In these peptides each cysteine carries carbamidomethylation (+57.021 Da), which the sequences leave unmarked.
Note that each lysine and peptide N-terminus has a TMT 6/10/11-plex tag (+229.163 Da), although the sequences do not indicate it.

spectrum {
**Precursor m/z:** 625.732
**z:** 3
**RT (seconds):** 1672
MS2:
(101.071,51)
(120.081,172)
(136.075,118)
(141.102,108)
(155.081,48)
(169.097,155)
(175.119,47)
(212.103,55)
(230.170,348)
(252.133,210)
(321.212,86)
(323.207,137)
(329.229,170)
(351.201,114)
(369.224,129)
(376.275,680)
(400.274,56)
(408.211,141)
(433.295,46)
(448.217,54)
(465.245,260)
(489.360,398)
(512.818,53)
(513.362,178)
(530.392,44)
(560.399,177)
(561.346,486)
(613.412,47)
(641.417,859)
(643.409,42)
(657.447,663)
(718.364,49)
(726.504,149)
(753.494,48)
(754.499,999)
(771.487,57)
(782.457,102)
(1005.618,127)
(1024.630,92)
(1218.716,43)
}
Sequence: LGLQLPPGVNPALK, high, 99%
Mods: only the fixed ones
Calculated mass: 1874.1759 Da
Explained intensity: 83%
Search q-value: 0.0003
Protein: Flagellar P-ring protein (flgI, A0A5P6NFM5)
Species: Qipengyuania flava
Measured neutral mass: 1874.174 Da
Fragment ions:
101.071 Q immonium
141.102 internal PA-CO
155.081 internal PG
169.097 internal PA
212.103 internal NP
230.170 cleaved tag
252.133 internal PPG
329.229 y(4) 2+
351.201 internal PPGV
376.275 y(1)
400.274 b(2)
465.245 internal PPGVN
489.360 y(2)
512.818 y(8) 2+
513.362 b(3)
560.399 y(3)
561.346 y(9) 2+
641.417 b(4)
657.447 y(4)
726.504 a(5)
754.499 b(5)
771.487 y(5)
1005.618 b(8)
1024.630 y(8)

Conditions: Source organism: Qipengyuania flava. Experimental condition: strain: 21-3; genome: CP032228; material: cells; genotype: wild type; medium: 2216E marine broth in artificial seawater. Digestion: trypsin. Mass spectrometer: Q Exactive Plus. Fragmentation method: HCD.